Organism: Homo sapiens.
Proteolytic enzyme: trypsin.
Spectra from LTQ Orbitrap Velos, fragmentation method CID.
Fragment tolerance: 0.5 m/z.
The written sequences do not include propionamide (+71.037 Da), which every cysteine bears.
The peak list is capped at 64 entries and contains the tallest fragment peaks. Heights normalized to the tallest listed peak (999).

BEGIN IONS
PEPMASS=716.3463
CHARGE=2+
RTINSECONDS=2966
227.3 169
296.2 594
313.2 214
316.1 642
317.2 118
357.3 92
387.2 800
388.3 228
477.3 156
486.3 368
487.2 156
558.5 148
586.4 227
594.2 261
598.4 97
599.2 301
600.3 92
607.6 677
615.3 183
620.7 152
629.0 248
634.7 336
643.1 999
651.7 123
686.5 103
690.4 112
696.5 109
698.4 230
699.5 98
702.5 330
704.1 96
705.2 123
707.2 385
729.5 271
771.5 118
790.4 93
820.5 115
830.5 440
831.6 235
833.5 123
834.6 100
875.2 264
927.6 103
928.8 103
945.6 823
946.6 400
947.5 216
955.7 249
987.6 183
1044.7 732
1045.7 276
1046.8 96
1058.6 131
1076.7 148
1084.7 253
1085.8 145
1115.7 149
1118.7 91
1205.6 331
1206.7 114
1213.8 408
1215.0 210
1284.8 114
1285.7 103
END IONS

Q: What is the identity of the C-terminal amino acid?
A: Glutamate [E].

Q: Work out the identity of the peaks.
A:
477.3 → y4
833.5 → y7
1076.7 → y9
1205.6 → y10
227.3 → b2
955.7 → b8
1084.7 → b9
1213.8 → b10
607.6 → b10++
1284.8 → b11
643.1 → b11++
1058.6 → y9-H2O
927.6 → a8
707.2 → p-H2O++
1085.8 → b9 iso1
1206.7 → y10 iso1
1215.0 → b10 iso1
1285.7 → b11 iso1

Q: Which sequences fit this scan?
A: ILENEKDLEEAE (confidence 99%)

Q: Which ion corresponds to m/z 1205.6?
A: The identity of the m/z 1205.6 peak is y10: the last 10 residues (ENEKDLEEAE), charge 1+.